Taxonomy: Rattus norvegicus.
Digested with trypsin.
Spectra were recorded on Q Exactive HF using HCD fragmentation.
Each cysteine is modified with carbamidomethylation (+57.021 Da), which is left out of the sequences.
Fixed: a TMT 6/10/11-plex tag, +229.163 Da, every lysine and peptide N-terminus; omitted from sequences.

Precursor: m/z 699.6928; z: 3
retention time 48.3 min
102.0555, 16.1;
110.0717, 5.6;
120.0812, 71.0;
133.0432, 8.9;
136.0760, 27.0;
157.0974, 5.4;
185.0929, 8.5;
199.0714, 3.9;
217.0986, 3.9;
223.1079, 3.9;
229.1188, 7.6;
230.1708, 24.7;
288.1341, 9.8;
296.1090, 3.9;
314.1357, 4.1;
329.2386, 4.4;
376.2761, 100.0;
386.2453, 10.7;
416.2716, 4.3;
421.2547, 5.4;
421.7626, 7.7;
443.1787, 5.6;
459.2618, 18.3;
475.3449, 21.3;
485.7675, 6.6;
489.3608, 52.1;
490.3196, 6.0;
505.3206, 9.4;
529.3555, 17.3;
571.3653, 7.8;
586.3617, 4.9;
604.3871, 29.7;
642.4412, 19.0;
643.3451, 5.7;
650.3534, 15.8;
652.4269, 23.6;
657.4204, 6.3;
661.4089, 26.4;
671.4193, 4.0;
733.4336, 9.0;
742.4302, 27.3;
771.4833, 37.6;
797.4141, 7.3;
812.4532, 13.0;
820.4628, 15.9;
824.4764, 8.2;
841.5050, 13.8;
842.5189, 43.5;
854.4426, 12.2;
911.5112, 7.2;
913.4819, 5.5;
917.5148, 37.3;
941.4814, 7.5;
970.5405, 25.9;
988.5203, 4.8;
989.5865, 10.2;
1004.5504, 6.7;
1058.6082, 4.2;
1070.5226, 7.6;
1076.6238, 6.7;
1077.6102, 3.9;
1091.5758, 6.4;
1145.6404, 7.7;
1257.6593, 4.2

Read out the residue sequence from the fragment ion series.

Taking the precursor at m/z 699.6928 with its charge of 3+, we get a neutral mass of 2096.057 Da.

y series, C-terminal residue first, counted from water plus a proton (19.018):
y1 376.2761: +357.2583 = K(+229.16)
y2 489.3608: +113.0847 = L/I
y3 652.4269: +163.0661 = Y
y4 812.4532: +160.0263 = C(+57.02)
y6 970.5405: +158.0873 = a gap that fits A + S, or G + T (order open)
From the end of the y ladder to the whole peptide (MH+): 1126.52 = a gap that this step does not resolve

b ions, from the N-terminus, starting at a proton (1.007):
b2 490.3196: +489.3123 = a gap that fits F + L/I, after taking off the terminal +229.16 (order open)
b3 650.3534: +160.0338 = C(+57.02)
b4 797.4141: +147.0607 = F
b5 854.4426: +57.0285 = G
b6 941.4814: +87.0388 = S
b7 1070.5226: +129.0412 = E

Across the two ladders, b 1070.5226 to the complement of y 970.5405: 57.01 = G

From these steps alone: [489.3123]CFGSEG[158.0873]CYLK. L = Leu or Ile.

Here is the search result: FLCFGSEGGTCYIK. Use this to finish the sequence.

489.3123 = (tmt)-FL (calculated 489.315)
158.0873 = GT (calculated 158.069)
The peptide's calculated mass is 2096.048 Da.

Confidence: 0.99
Assignments: 102.0555: imm(E); 120.0812: imm(F); 133.0432: imm(C(cam)); 136.0760: imm(Y); 230.1708: tag ion; 376.2761: y1; 485.7675: y6^2; 489.3608: y2; 490.3196: b2; 650.3534: b3; 652.4269: y3; 797.4141: b4; 812.4532: y4; 854.4426: b5; 913.4819: a6; 941.4814: b6; 970.5405: y6; 1070.5226: b7
Likely co-fragmented peptide: LNEGVVEFASYGDLK, charge 3, m/z 700.39; its peaks: 604.3871: y3; 661.4089: y4; 742.4302: b5; 824.4764: y5; 841.5050: b6; 911.5112: y6